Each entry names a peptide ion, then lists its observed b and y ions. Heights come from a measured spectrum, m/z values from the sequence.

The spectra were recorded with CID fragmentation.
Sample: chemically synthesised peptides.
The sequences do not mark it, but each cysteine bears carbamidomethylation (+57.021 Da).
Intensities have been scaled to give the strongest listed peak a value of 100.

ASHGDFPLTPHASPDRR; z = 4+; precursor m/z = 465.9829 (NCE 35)
1023.4894 (1%) "b10"
926.4366 (7%) "b9"
895.4401 (1%) "y16²⁺"
825.3890 (20%) "b8"
783.3946 (1%) "y14²⁺"
765.8522 (24%) "b15²⁺"
712.3049 (1%) "b7"
701.3689 (4%) "y6"
697.3704 (1%) "y12²⁺"
659.8124 (1%) "b13²⁺"
630.3318 (4%) "y5"
623.8362 (46%) "y11²⁺"
616.2964 (18%) "b12²⁺"
615.2521 (76%) "b6"
597.2958 (7%) "y16³⁺"
575.3098 (49%) "y10²⁺"
568.2852 (8%) "y15³⁺"
562.9376 (3%) "b16³⁺"
543.2997 (4%) "y4"
522.5988 (5%) "y14³⁺"
518.7678 (87%) "y9²⁺"
512.2484 (1%) "b10²⁺"
510.9039 (7%) "b15³⁺"
503.5917 (5%) "y13³⁺"
468.2439 (3%) "y8²⁺"
468.1837 (3%) "b5"
446.2470 (27%) "y3"
419.7176 (38%) "y7²⁺"
416.2266 (55%) "y11³⁺"
413.1981 (20%) "b8²⁺"
411.2000 (9%) "b12³⁺"
383.8756 (2%) "y10³⁺"
356.6561 (77%) "b7²⁺"
353.1568 (3%) "b4"
351.1881 (11%) "y6²⁺"
346.1809 (14%) "y9³⁺"
331.2201 (20%) "y2"
315.6695 (3%) "y5²⁺"
312.4984 (100%) "y8³⁺"
308.1297 (4%) "b6²⁺"
296.1353 (13%) "b3"
280.1475 (20%) "y7³⁺"
272.1535 (4%) "y4²⁺"
234.5955 (2%) "b5²⁺"
234.4612 (2%) "y6³⁺"
223.6271 (1%) "y3²⁺"
181.7714 (1%) "y4³⁺"
177.0820 (1%) "b4²⁺"
175.1190 (12%) "y1"
166.1137 (42%) "y2²⁺"
159.0764 (2%) "b2"

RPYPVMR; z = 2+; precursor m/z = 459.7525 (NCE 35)
762.3967 (100%) "y6"
744.3862 (62%) "b6"
665.3439 (14%) "y5"
613.3456 (36%) "b5"
514.2772 (2%) "b4"
502.2806 (26%) "y4"
417.2245 (11%) "b3"
405.2278 (2%) "y3"
381.7020 (10%) "y6²⁺"
372.6967 (2%) "b6²⁺"
333.1756 (3%) "y5²⁺"
307.1765 (1%) "b5²⁺"
306.1594 (3%) "y2"
257.6423 (1%) "b4²⁺"
254.1611 (9%) "b2"
251.6440 (2%) "y4²⁺"
175.1190 (36%) "y1"

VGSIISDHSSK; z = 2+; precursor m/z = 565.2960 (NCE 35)
1030.5164 (4%) "y10"
983.4792 (6%) "b10"
973.4949 (7%) "y9"
896.4472 (5%) "b9"
886.4629 (11%) "y8"
809.4152 (8%) "b8"
773.3788 (100%) "y7"
672.3563 (6%) "b7"
660.2947 (90%) "y6"
573.2627 (11%) "y5"
515.7618 (34%) "y10²⁺"
487.2511 (53%) "y9²⁺"
470.2973 (9%) "b5"
458.2358 (16%) "y4"
448.7273 (1%) "b9²⁺"
443.7351 (13%) "y8²⁺"
387.1931 (5%) "y7²⁺"
357.2133 (11%) "b4"
321.1768 (9%) "y3"
287.1350 (1%) "y5²⁺"
244.1292 (8%) "b3"
234.1448 (3%) "y2"

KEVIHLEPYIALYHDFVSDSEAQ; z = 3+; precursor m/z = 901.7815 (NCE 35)
1983.8971 (1%) "y17"
1854.8545 (1%) "y16"
1821.9534 (1%) "b15"
1706.9265 (1%) "b14"
1594.7384 (1%) "y14"
1569.8676 (1%) "b13"
1481.6543 (1%) "y13"
1410.6172 (1%) "y12"
1406.8042 (1%) "b12"
1297.5331 (2%) "y11"
1293.7201 (1%) "b11"
1288.1212 (1%) "y22²⁺"
1223.5999 (3%) "y21²⁺"
1222.6830 (5%) "b10"
1179.0942 (16%) "b20²⁺"
1174.0657 (1%) "y20²⁺"
1135.5782 (36%) "b19²⁺"
1134.4698 (2%) "y10"
1117.5237 (2%) "y19²⁺"
1109.5990 (1%) "b9"
1078.0648 (17%) "b18²⁺"
1048.9943 (1%) "y18²⁺"
1034.5487 (100%) "b17²⁺"
997.4109 (1%) "y9"
992.4521 (1%) "y17²⁺"
985.0145 (17%) "b16²⁺"
946.5356 (1%) "b8"
927.9308 (1%) "y16²⁺"
911.4803 (1%) "b15²⁺"
882.3840 (1%) "y8"
879.4045 (1%) "y15²⁺"
853.9669 (40%) "b14²⁺"
849.4828 (3%) "b7"
797.8728 (1%) "y14²⁺"
785.4374 (3%) "b13²⁺"
741.3308 (1%) "y13²⁺"
735.3156 (3%) "y7"
720.4403 (1%) "b6"
705.8123 (1%) "y12²⁺"
703.9058 (3%) "b12²⁺"
649.2702 (1%) "y11²⁺"
647.3637 (4%) "b11²⁺"
636.2471 (13%) "y6"
611.8452 (3%) "b10²⁺"
607.3562 (1%) "b5"
555.3031 (1%) "b9²⁺"
549.2151 (1%) "y5"
473.7715 (1%) "b8²⁺"
470.2973 (1%) "b4"
434.1881 (2%) "y4"
425.2451 (1%) "b7²⁺"
357.2133 (1%) "b3"
347.1561 (1%) "y3"
304.1818 (1%) "b5²⁺"
258.1448 (1%) "b2"

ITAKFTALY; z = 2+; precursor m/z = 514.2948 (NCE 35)
914.4982 (6%) "y8"
846.5084 (100%) "b8"
813.4505 (31%) "y7"
742.4134 (3%) "y6"
733.4243 (24%) "b7"
662.3872 (7%) "b6"
614.3184 (2%) "y5"
561.3395 (2%) "b5"
467.2500 (1%) "y4"
457.7527 (1%) "y8²⁺"
423.7578 (16%) "b8²⁺"
407.2289 (1%) "y7²⁺"
367.2158 (1%) "b7²⁺"
366.2024 (3%) "y3"
331.6972 (1%) "b6²⁺"
295.1652 (10%) "y2"
286.1761 (1%) "b3"
215.1390 (7%) "b2"
182.0812 (27%) "y1"

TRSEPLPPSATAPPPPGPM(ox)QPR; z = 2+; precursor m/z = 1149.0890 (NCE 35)
1952.9899 (2%) "y19"
1897.9476 (12%) "b19"
1823.9473 (38%) "y18"
1653.8595 (13%) "b17"
1613.8104 (21%) "y16"
1596.8380 (11%) "b16"
1516.7577 (1%) "y15"
1499.7853 (5%) "b15"
1402.7325 (7%) "b14"
1305.6797 (13%) "b13"
1261.6357 (3%) "y12"
1208.6270 (100%) "b12"
1160.5881 (2%) "y11"
1137.5898 (6%) "b11"
1098.5652 (5%) "y21²⁺"
1089.5510 (52%) "y10"
1062.0331 (1%) "b21²⁺"
1036.5422 (6%) "b10"
1020.5146 (8%) "y20²⁺"
1013.5068 (4%) "b20²⁺"
992.4982 (10%) "y9"
965.5051 (12%) "b9"
895.4454 (10%) "y8"
878.4730 (11%) "b8"
827.4334 (1%) "b17²⁺"
807.4089 (9%) "y16²⁺"
798.3927 (7%) "y7"
781.4203 (6%) "b7"
750.3963 (2%) "b15²⁺"
701.3399 (2%) "y6"
684.3675 (22%) "b6"
644.3185 (6%) "y5"
631.3215 (2%) "y12²⁺"
580.7977 (5%) "y11²⁺"
571.2834 (2%) "b5"
474.2307 (33%) "b4"
400.2303 (3%) "y3"
345.1881 (1%) "b3"

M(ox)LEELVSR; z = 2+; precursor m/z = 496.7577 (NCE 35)
845.4727 (7%) "y7"
818.3964 (2%) "b7"
732.3887 (100%) "y6"
731.3644 (13%) "b6"
632.2960 (11%) "b5"
603.3461 (54%) "y5"
519.2119 (10%) "b4"
474.3035 (24%) "y4"
390.1693 (34%) "b3"
366.6980 (1%) "y6²⁺"
361.2194 (34%) "y3"
302.1767 (1%) "y5²⁺"
262.1510 (34%) "y2"
261.1267 (29%) "b2"
237.6554 (1%) "y4²⁺"
175.1190 (3%) "y1"

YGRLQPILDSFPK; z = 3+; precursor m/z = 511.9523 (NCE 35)
1143.6157 (1%) "b10"
1056.5836 (1%) "b9"
1044.5724 (1%) "y9"
941.5567 (1%) "b8"
916.5139 (14%) "y8"
828.4727 (5%) "b7"
819.4611 (4%) "y7"
715.3886 (1%) "b6"
706.3770 (90%) "y6"
694.3721 (1%) "b12²⁺"
685.8932 (6%) "y12²⁺"
657.3824 (1%) "y11²⁺"
645.8457 (2%) "b11²⁺"
618.3358 (40%) "b5"
593.2930 (28%) "y5"
579.3319 (1%) "y10²⁺"
572.3115 (1%) "b10²⁺"
528.7955 (4%) "b9²⁺"
490.2773 (2%) "b4"
478.2660 (9%) "y4"
471.2820 (22%) "b8²⁺"
458.7606 (44%) "y8²⁺"
414.7400 (100%) "b7²⁺"
391.2340 (1%) "y3"
377.1932 (1%) "b3"
358.1979 (21%) "b6²⁺"
353.6921 (7%) "y6²⁺"
309.6715 (13%) "b5²⁺"
297.1501 (1%) "y5²⁺"
245.6423 (1%) "b4²⁺"
244.1656 (3%) "y2"
221.0921 (1%) "b2"
189.1002 (1%) "b3²⁺"
147.1128 (1%) "y1"

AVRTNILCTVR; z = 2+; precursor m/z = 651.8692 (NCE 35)
1132.6255 (1%) "y9"
1128.6194 (55%) "b10"
1029.5510 (31%) "b9"
976.5244 (100%) "y8"
928.5033 (26%) "b8"
875.4767 (46%) "y7"
768.4727 (56%) "b7"
761.4338 (24%) "y6"
655.3886 (17%) "b6"
648.3497 (7%) "y5"
616.3506 (13%) "y10²⁺"
566.8164 (21%) "y9²⁺"
542.3045 (13%) "b5"
535.2657 (33%) "y4"
515.2791 (3%) "b9²⁺"
464.7553 (3%) "b8²⁺"
438.2420 (2%) "y7²⁺"
428.2616 (9%) "b4"
384.7400 (5%) "b7²⁺"
381.2206 (1%) "y6²⁺"
375.2350 (15%) "y3"
328.1979 (4%) "b6²⁺"
327.2139 (17%) "b3"
274.1874 (10%) "y2"

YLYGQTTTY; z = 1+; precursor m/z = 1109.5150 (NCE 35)
946.4517 (5%) "y8"
928.4411 (100%) "b8"
833.3676 (96%) "y7"
827.3934 (51%) "b7"
726.3457 (61%) "b6"
670.3043 (23%) "y6"
625.2980 (54%) "b5"
613.2828 (10%) "y5"
497.2395 (5%) "b4"
485.2242 (4%) "y4"
440.2180 (10%) "b3"
384.1765 (3%) "y3"

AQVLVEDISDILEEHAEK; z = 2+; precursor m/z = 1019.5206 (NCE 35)
1891.9283 (3%) "b17"
1838.9382 (2%) "y16"
1762.8857 (6%) "b16"
1739.8698 (11%) "y15"
1691.8486 (8%) "b15"
1626.7858 (31%) "y14"
1554.7898 (6%) "b14"
1527.7173 (73%) "y13"
1425.7472 (6%) "b13"
1398.6747 (46%) "y12"
1296.7046 (12%) "b12"
1283.6478 (40%) "y11"
1183.6205 (15%) "b11"
1170.5637 (100%) "y10"
1083.5317 (41%) "y9"
1070.5364 (16%) "b10"
984.0020 (3%) "y17²⁺"
968.5048 (47%) "y8"
955.5095 (16%) "b9"
946.4678 (4%) "b17²⁺"
919.9727 (41%) "y16²⁺"
870.4385 (32%) "y15²⁺"
868.4775 (27%) "b8"
855.4207 (52%) "y7"
846.4280 (2%) "b15²⁺"
813.8965 (13%) "y14²⁺"
755.3934 (17%) "b7"
742.3366 (41%) "y6"
699.8410 (2%) "y12²⁺"
642.3275 (4%) "y11²⁺"
640.3665 (13%) "b6"
613.2940 (24%) "y5"
542.2695 (3%) "y9²⁺"
511.3239 (15%) "b5"
484.2514 (21%) "y4"
412.2554 (13%) "b4"
347.1925 (6%) "y3"
299.1714 (8%) "b3"

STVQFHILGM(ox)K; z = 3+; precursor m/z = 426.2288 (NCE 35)
989.5237 (1%) "y8"
983.5309 (1%) "b9"
926.5094 (1%) "b8"
861.4651 (1%) "y7"
813.4254 (1%) "b7"
714.3967 (1%) "y6"
700.3413 (1%) "b6"
595.3235 (8%) "y10²⁺"
577.3378 (6%) "y5"
565.7868 (5%) "b10²⁺"
563.2824 (10%) "b5"
544.7997 (100%) "y9²⁺"
495.2655 (20%) "y8²⁺"
492.2691 (1%) "b9²⁺"
464.2537 (9%) "y4"
463.7584 (1%) "b8²⁺"
431.2362 (5%) "y7²⁺"
416.2140 (17%) "b4"
407.2163 (2%) "b7²⁺"
357.7020 (4%) "y6²⁺"
351.1697 (4%) "y3"
350.6743 (1%) "b6²⁺"
294.1482 (1%) "y2"
289.1725 (2%) "y5²⁺"
288.1554 (1%) "b3"
232.6305 (1%) "y4²⁺"
189.0870 (15%) "b2"
176.0885 (1%) "y3²⁺"
147.1128 (2%) "y1"

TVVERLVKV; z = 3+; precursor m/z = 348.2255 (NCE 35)
797.4880 (1%) "b7"
743.4774 (1%) "y6"
698.4196 (1%) "b6"
614.4348 (1%) "y5"
585.3355 (1%) "b5"
471.3108 (6%) "y8²⁺"
463.2951 (1%) "b8²⁺"
458.3337 (1%) "y4"
429.2344 (1%) "b4"
421.7766 (100%) "y7²⁺"
399.2476 (1%) "b7²⁺"
372.2423 (3%) "y6²⁺"
307.7210 (1%) "y5²⁺"
300.1918 (1%) "b3"
293.1714 (1%) "b5²⁺"
246.1812 (1%) "y2"
201.1234 (12%) "b2"
173.1284 (20%) "y3²⁺"
118.0863 (1%) "y1"